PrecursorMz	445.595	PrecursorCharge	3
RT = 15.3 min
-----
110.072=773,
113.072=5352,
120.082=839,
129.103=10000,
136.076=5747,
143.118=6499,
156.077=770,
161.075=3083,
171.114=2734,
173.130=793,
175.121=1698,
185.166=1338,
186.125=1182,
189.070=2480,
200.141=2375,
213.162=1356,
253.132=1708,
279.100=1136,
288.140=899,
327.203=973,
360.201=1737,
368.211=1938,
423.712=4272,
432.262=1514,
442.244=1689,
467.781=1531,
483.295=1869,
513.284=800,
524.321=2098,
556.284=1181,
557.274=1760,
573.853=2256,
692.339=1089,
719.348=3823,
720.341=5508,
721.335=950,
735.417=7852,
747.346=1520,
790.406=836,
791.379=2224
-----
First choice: GMVLAKPGSIKPH (0.99)
PTMs: none
Monoisotopic mass: 1333.7540 Da
Matched intensity: 29%
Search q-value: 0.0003
Observed mass: 1333.763 Da
Specificity: one end was not made by the enzyme
Order not shown by the fragments: G1-M2, P7-K11
Fragment assignments: imm(H) = 110.072, y1 = 156.077, a2 = 161.075, b2 = 189.070, y2 = 253.132, b3 = 288.140, y7++ = 368.211, y8++ = 432.262, y9++ = 467.781, internal PGSIK = 483.295, y10++ = 524.321, y11++ = 573.853, y7 = 735.417

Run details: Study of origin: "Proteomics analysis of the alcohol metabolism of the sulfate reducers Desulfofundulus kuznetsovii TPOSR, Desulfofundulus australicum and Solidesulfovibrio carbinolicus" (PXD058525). Conditions of this sample: material: cells; genotype: wild type; treatment: electron donor: methanol; dose: 20 mM; medium: sulfate basal medium with cobalt and vitamin B12; time: mid-exponential phase. Digested with trypsin. The mass spectrometer used was Orbitrap Exploris 480, with HCD as the fragmentation method.